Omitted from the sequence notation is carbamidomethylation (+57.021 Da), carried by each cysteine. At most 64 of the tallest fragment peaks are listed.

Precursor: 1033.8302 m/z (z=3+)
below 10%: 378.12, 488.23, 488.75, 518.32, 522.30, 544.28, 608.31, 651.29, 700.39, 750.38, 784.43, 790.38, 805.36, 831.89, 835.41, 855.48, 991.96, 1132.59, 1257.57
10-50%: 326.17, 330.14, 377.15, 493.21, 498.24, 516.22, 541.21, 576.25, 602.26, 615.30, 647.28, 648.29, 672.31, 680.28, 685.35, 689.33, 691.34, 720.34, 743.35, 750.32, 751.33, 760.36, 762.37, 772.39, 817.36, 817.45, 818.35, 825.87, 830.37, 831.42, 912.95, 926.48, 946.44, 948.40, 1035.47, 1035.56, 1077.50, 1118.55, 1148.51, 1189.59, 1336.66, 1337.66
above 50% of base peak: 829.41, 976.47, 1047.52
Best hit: LSCTNLAWNSQYPDLFAAAFGSYDFLK, near certain, 99%
Modifications: only the fixed ones | Molecular formula: C144H203N33O42S | Monoisotopic mass: 3098.4484 Da | Precursor mass error: +6.6 ppm | Matched intensity: 60% | Bond coverage: 15 of 26 | Order not shown by the fragments: L1-N5, N9-Q11, P13-L15, D24-K27
What each peak is:
y7	829.41
y9	1047.52
y8	976.47
y10	1118.55
b6	689.33
y6	772.39
y11	1189.59
y15++	831.42
b7	760.36
b8	946.44
b7-NH3	743.35
int PDL	326.17
b6-NH3	672.31
y5	685.35
y12 iso1	1337.66
int WNSQ	516.22
y19++	1077.50
y12	1336.66
y16++	912.95
b5	576.25
int NSQ	330.14
y8++	488.75
int PDLFA	544.28
b11-H2O	1257.57
y4	522.30

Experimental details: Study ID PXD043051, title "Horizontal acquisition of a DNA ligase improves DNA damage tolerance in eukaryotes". The sample comes from Adineta vaga. Experimental condition: material: whole animal soluble protein extract. Digestion enzyme: trypsin. Instrument: timsTOF Pro.